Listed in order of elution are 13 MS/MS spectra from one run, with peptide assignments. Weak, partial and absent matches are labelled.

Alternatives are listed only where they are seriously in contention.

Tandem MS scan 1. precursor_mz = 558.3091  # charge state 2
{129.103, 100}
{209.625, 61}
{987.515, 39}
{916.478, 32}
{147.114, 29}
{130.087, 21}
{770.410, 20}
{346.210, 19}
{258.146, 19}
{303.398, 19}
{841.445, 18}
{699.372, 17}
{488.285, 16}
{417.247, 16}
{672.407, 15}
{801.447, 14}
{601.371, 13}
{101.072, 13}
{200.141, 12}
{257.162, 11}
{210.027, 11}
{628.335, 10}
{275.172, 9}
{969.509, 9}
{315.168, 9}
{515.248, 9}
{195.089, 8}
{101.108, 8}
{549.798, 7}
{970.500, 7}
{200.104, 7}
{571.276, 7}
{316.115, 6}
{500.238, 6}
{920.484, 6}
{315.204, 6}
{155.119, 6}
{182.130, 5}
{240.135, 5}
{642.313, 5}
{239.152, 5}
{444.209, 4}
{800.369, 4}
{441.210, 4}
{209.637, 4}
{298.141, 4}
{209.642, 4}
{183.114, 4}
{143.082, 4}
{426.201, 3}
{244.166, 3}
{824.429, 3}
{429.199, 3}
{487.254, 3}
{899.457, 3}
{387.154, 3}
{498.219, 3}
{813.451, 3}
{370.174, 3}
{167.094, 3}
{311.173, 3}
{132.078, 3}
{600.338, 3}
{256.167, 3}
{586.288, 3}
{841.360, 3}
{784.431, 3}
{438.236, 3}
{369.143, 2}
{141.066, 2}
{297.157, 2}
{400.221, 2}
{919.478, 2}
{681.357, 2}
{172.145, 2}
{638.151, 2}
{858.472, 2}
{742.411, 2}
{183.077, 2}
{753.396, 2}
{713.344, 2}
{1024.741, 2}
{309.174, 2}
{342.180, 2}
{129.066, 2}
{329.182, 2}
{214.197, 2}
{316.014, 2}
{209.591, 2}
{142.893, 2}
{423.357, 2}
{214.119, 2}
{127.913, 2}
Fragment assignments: 129.103 is y1-H2O | 987.515 is y8 | 147.114 is y1 | 130.087 is y1-NH3 | 841.445 is y7-H2O | 488.285 is y4 | 601.371 is y5 | 101.072 is imm(Q) | 257.162 is b2 | 628.335 is b5 | 969.509 is b8 | 515.248 is b4 | 101.108 is a1 | 549.798 is precursor-NH3++ | 500.238 is internal-QEEL | 240.135 is b2-NH3 | 239.152 is b2-H2O | 487.254 is a4 | 387.154 is internal-QEE | 498.219 is b4-NH3 | 600.338 is a5 | 369.143 is internal-QEE-H2O | 342.180 is internal-LNN
Leading candidate: KQEELNNIK - 0.75

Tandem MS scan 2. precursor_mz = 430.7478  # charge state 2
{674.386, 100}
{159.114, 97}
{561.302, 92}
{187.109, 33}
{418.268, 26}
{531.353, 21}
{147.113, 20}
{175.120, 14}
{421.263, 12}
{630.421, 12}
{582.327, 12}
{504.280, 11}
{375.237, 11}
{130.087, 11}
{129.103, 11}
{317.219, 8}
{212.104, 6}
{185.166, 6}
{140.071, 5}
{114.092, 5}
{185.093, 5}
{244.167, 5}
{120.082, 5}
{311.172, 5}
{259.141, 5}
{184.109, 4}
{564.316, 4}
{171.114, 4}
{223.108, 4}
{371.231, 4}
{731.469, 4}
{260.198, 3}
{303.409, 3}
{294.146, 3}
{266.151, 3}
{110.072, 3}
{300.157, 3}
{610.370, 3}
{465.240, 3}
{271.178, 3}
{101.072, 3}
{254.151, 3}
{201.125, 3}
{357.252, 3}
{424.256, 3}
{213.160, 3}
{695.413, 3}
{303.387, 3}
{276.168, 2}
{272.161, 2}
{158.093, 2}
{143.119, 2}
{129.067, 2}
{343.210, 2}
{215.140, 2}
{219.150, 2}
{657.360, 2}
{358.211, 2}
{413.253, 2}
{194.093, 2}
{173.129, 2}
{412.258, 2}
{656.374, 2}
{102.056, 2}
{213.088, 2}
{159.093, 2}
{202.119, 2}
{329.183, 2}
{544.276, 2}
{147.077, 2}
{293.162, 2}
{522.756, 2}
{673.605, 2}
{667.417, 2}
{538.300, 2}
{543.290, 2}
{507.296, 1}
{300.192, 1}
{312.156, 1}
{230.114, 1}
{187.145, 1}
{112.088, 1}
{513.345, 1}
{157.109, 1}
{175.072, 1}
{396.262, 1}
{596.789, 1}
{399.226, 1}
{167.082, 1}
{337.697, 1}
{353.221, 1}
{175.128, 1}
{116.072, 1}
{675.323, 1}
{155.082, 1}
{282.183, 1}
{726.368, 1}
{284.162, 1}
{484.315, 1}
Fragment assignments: 674.386 is y6 | 159.114 is a2 | 561.302 is y5 | 187.109 is b2 | 175.120 is y1 | 504.280 is y4 | 375.237 is y3 | 185.166 is internal-VI-CO | 259.141 is y2-NH3 | 171.114 is internal-IG | 300.157 is internal-IGE | 201.125 is internal-VT | 213.160 is internal-VI | 276.168 is y2 | 158.093 is y1-NH3 | 143.119 is internal-IG-CO | 657.360 is y6-NH3 | 358.211 is y3-NH3 | 173.129 is internal-VT-CO | 656.374 is y6-H2O | 102.056 is imm(E) | 329.183 is y6-NH3++ | 544.276 is y5-NH3 | 543.290 is y5-H2O | 300.192 is b3 | 112.088 is imm(R-NH3) | 157.109 is y1-H2O | 399.226 is internal-VIGE | 337.697 is y6++ | 282.183 is b3-H2O
Leading candidate: SVIGEVTR - 0.95
Elemental formula: C36H65N11O13 | Bond coverage: 6 of 7 | Organism: Drosophila melanogaster
Likely co-fragmented peptide: QTVITGIK, charge 2, m/z 430.27; its peaks: 147.113 is y1 | 230.114 is b2 | 260.198 is y2 | 317.219 is y3 | 418.268 is y4 | 531.353 is y5 | 630.421 is y6 | 731.469 is y7

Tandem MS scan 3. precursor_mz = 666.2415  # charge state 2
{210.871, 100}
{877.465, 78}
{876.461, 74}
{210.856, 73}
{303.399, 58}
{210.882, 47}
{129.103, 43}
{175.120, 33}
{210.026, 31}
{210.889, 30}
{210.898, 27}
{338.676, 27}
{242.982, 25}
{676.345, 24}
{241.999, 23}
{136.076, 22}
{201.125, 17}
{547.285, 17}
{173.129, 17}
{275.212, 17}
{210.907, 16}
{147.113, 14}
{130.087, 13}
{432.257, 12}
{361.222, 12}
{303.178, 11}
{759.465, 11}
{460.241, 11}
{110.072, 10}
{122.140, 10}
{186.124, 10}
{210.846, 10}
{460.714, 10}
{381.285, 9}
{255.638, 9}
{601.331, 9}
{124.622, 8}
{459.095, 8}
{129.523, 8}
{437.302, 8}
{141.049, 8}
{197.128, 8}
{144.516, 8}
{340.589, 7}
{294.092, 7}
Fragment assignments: none made
Leading candidate: not identified

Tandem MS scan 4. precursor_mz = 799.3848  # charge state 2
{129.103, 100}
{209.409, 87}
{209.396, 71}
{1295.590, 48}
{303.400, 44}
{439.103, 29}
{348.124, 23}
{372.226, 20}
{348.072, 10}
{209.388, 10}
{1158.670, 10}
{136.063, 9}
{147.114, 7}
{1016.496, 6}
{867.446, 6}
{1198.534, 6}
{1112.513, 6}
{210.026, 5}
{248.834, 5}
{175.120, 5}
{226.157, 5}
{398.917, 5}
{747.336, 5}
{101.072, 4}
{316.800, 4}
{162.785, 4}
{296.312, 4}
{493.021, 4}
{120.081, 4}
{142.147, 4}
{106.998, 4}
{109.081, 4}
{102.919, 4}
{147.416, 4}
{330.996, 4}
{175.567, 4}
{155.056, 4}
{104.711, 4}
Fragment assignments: none made
Leading candidate: unknown

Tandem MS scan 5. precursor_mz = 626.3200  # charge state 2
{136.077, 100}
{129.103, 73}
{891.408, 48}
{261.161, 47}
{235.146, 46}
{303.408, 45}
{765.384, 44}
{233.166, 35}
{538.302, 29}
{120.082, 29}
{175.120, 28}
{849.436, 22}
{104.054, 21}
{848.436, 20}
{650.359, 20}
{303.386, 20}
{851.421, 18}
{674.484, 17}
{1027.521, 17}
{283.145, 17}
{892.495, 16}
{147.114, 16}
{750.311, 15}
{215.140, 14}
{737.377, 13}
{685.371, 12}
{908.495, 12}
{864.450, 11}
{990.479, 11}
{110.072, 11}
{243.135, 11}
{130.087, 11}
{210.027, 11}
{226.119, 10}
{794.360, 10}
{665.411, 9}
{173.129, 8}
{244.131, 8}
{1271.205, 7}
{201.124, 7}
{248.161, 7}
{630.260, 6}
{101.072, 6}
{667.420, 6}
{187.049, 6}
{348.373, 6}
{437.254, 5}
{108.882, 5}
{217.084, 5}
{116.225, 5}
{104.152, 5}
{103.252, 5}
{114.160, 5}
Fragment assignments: none made
Leading candidate: no confident match

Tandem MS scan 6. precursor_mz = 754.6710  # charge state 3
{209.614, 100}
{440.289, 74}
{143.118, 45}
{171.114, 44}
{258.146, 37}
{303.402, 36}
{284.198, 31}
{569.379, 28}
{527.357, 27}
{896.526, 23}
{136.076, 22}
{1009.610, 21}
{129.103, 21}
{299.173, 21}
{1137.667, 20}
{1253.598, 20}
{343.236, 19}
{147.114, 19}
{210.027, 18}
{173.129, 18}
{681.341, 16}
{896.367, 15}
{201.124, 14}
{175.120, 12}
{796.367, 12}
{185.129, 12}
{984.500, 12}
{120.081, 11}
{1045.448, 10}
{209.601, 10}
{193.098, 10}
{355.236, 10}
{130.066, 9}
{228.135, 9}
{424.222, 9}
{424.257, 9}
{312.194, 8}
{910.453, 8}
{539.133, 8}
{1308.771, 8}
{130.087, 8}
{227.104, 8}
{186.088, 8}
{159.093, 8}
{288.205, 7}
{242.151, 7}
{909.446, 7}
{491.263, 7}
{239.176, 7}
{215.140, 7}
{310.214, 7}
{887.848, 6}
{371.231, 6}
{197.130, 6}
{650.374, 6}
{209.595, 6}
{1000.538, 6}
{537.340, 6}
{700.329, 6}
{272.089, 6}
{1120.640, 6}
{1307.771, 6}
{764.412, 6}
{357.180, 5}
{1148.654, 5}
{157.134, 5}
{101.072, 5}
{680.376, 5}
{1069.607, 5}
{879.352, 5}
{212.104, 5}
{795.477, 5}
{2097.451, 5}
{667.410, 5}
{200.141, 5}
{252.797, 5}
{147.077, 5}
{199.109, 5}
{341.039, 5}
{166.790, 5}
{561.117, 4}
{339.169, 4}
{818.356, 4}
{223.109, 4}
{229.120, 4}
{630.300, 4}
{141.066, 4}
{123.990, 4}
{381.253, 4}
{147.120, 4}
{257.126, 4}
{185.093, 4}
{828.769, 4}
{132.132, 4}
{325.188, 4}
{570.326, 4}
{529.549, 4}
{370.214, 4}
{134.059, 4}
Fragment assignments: none made
Leading candidate: unknown
Several fragments fit a peptide of similar m/z: SLGLQLTQNLPPVK, charge 2, m/z 754.45; its peaks: 147.114 is y1 | 201.124 is b2 | 258.146 is b3 | 343.236 is y3 | 371.231 is b4 | 440.289 is y4 | 667.410 is y6 | 795.477 is y7 | 896.526 is y8 | 1009.610 is y9 | 1137.667 is y10 | 1307.771 is y12

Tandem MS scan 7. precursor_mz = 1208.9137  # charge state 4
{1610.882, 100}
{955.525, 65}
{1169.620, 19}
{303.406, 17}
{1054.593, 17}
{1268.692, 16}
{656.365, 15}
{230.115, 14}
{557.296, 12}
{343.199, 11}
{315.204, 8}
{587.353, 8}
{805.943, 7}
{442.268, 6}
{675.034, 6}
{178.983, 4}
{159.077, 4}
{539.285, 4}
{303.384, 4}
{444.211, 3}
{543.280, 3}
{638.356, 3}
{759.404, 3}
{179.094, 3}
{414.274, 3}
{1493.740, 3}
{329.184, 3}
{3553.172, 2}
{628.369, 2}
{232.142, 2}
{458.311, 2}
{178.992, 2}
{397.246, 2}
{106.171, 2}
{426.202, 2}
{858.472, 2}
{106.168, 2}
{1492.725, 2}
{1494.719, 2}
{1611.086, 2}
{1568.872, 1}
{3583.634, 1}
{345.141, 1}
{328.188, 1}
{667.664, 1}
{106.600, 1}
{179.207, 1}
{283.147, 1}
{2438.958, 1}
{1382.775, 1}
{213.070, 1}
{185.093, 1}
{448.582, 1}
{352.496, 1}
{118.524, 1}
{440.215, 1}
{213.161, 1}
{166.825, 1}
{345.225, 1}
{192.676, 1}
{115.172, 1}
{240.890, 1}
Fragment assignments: none made
Leading candidate: unidentified

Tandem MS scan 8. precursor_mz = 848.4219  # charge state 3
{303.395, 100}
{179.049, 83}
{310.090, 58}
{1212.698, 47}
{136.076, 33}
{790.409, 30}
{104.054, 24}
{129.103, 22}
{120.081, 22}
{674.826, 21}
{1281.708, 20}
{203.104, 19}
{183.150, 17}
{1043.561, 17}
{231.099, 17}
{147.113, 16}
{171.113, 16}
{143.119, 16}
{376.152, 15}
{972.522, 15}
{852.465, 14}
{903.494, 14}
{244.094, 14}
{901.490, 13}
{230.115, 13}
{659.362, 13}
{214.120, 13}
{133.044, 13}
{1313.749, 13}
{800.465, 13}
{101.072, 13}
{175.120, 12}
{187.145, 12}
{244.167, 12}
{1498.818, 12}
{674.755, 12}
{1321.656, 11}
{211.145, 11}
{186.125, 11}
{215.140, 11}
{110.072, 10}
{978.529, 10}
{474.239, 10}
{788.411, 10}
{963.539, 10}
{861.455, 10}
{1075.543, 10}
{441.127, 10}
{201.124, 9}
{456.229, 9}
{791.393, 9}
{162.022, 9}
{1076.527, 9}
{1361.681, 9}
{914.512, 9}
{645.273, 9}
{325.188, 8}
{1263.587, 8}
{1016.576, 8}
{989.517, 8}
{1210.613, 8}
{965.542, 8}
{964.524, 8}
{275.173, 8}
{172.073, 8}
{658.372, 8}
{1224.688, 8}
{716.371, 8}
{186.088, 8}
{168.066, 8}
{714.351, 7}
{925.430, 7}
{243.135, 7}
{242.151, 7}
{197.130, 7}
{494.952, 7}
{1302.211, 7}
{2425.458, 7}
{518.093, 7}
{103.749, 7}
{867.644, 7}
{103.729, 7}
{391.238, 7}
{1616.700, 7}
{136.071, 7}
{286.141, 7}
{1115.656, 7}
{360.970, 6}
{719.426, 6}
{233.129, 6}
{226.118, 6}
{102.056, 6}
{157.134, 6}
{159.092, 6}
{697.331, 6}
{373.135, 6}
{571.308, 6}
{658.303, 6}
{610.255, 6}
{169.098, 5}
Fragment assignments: none made
Leading candidate: no confident match

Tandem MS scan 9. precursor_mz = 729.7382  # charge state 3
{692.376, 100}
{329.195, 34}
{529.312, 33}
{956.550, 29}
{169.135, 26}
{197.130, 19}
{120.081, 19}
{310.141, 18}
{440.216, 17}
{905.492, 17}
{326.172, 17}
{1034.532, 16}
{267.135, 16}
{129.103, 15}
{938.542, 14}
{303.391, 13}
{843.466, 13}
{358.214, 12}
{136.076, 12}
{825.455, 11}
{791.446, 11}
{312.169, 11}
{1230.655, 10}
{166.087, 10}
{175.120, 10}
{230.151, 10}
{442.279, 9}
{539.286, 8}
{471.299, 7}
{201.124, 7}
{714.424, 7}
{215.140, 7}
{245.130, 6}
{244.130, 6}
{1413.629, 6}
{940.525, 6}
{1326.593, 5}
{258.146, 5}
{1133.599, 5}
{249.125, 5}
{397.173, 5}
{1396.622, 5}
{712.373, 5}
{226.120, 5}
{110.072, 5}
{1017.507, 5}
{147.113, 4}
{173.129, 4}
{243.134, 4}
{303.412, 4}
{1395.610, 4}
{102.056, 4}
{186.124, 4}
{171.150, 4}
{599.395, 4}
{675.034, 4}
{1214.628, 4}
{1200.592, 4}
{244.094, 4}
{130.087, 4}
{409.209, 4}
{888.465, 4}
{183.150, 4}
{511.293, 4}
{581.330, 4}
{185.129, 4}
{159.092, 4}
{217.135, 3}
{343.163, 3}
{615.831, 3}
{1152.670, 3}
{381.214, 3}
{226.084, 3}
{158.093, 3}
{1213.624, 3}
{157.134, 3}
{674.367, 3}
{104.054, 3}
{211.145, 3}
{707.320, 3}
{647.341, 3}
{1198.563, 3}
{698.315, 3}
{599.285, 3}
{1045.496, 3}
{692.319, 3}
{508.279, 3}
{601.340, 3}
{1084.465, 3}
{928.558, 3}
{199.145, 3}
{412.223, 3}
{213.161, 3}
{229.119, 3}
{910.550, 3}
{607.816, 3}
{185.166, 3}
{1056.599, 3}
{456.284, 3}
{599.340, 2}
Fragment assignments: none made
Leading candidate: unassigned
Several fragments fit a peptide of similar m/z: ELDKPFLLPVENVYSIPGR, charge 3, m/z 729.40; its peaks: 175.120 is y1 | 243.134 is b2 | 329.195 is y3 | 442.279 is y4 | 529.312 is y5 | 692.376 is y6 | 791.446 is y7 | 843.466 is b7 | 956.550 is b8 | 1034.532 is y9 | 1133.599 is y10 | 1152.670 is b10 | 1230.655 is y11

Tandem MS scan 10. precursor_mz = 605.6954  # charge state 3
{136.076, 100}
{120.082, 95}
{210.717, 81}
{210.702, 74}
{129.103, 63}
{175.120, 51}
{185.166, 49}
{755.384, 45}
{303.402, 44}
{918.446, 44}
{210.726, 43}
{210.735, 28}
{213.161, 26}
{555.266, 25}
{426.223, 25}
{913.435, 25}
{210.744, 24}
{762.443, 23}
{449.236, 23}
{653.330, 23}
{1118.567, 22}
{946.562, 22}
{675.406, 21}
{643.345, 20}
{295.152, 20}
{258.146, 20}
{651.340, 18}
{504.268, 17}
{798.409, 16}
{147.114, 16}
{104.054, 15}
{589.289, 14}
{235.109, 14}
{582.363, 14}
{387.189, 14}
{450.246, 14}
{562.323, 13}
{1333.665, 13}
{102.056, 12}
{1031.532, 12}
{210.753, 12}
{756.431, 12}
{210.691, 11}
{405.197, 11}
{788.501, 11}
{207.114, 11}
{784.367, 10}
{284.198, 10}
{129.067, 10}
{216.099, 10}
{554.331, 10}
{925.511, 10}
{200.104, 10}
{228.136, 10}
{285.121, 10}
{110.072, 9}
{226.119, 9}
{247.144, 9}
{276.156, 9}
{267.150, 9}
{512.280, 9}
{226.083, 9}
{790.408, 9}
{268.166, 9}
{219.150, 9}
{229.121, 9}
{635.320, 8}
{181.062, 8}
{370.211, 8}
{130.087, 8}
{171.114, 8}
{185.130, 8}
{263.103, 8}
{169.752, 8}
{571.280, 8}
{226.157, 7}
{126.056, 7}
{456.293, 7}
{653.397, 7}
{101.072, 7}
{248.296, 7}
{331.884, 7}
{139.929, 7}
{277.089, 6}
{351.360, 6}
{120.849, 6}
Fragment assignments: 129.103 is y1-H2O | 762.443 is b16-NH3++ | 449.236 is y4 | 946.562 is y9 | 675.406 is y6 | 643.345 is b7 | 258.146 is y2-NH3 | 147.114 is y1 | 562.323 is y5 | 756.431 is b8 | 130.087 is y1-NH3 | 101.072 is imm(Q)
Leading candidate: AKTDGGILIGTLLLSSQK - 0.90
Elemental formula: C80H143N21O26 | Bond coverage: 7 of 17 | Organism: Drosophila melanogaster

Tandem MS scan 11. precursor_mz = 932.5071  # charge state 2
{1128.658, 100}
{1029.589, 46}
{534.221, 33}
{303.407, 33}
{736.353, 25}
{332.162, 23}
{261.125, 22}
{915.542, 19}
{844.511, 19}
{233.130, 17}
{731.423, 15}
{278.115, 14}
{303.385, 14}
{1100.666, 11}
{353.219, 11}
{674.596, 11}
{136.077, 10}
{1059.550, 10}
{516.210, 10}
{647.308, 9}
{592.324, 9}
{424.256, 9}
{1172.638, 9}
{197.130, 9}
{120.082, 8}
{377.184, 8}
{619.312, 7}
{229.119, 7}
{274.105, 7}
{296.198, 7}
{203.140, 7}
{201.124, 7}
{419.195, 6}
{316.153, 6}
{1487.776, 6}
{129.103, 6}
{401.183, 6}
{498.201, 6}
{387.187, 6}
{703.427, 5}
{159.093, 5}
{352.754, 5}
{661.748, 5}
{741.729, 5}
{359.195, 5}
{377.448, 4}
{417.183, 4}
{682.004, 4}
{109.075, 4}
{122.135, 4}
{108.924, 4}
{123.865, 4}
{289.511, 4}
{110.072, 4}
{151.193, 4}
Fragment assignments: none made
Leading candidate: no reliable match

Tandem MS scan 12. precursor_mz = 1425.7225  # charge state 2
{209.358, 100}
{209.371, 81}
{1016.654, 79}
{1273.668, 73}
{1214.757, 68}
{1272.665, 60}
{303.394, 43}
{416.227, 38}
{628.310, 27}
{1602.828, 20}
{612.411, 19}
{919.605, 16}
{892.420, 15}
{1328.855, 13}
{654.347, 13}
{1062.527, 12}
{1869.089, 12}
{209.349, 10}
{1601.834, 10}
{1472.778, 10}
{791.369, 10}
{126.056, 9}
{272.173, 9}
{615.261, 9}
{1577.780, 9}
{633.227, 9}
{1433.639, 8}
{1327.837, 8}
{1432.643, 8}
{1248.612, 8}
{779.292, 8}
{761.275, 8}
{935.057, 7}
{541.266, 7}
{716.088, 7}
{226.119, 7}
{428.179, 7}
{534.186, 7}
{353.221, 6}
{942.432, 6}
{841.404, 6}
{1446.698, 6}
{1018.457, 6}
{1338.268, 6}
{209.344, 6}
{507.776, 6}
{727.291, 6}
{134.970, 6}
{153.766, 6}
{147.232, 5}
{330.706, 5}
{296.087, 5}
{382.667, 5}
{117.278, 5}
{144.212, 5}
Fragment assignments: none made
Leading candidate: unknown

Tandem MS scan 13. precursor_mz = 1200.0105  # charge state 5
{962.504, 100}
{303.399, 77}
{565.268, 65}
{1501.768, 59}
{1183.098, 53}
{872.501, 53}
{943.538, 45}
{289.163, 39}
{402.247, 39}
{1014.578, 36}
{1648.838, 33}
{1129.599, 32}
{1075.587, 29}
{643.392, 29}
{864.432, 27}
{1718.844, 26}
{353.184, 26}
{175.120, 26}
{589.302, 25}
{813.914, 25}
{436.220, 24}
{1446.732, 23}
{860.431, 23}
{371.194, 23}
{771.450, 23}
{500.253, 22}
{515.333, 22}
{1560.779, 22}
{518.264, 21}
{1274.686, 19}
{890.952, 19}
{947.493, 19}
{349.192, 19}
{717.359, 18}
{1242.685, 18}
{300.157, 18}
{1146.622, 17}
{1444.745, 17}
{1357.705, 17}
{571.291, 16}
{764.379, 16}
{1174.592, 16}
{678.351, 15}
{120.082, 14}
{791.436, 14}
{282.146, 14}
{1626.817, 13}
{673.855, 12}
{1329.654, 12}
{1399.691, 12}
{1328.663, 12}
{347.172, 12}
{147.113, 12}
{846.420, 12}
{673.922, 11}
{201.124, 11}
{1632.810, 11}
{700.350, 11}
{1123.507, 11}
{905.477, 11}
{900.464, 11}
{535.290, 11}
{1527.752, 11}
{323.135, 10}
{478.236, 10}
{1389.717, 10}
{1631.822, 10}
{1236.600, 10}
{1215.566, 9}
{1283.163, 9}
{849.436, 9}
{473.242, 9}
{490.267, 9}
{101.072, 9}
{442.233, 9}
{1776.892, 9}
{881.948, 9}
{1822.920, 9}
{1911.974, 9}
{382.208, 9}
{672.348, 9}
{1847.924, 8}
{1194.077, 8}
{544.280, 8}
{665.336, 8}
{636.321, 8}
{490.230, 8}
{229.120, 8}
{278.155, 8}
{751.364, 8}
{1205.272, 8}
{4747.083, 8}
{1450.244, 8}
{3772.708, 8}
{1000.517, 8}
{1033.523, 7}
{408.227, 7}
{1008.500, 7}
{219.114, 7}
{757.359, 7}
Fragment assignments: none made
Leading candidate: unassigned

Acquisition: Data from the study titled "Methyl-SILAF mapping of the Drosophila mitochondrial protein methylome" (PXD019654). Sample origin: Drosophila melanogaster. Digestion enzyme: trypsin. The peptide ions were fragmented by HCD.